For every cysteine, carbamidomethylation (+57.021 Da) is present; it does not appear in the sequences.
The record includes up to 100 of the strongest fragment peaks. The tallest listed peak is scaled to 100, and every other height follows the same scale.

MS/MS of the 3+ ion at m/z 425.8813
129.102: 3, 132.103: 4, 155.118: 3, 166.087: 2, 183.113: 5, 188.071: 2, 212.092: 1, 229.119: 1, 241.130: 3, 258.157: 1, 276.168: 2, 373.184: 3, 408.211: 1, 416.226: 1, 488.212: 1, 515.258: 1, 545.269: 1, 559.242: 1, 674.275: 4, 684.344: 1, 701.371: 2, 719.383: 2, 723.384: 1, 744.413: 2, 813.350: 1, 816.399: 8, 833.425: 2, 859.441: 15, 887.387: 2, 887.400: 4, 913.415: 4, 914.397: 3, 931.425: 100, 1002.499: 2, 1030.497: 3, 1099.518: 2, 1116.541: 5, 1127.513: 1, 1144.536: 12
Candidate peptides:
* TRDATRDDVNL | 99%
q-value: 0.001 | From protein: Eukaryotic translation initiation factor 4E-3 (ife-3, O61955) | Protein positions: 165-175 | Taxon: Caenorhabditis elegans | Measured neutral mass: 1274.622 Da | Stretches of unproven order: T1-R2, A4-T5
Explained peaks:
132.103: y1
229.119: y2-NH3
241.130: b2-NH3
258.157: b2
373.184: b3
488.212: internal-TRDD
545.269: b5
684.344: b6-NH3
701.371: b6
816.399: b7
913.415: b8-H2O
914.397: b8-NH3
931.425: b8
1002.499: a9
1030.497: b9
1116.541: a10
1127.513: b10-NH3
1144.536: b10

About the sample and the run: The biological source of the sample is Caenorhabditis elegans. Proteins were subjected to digestion with chymotrypsin.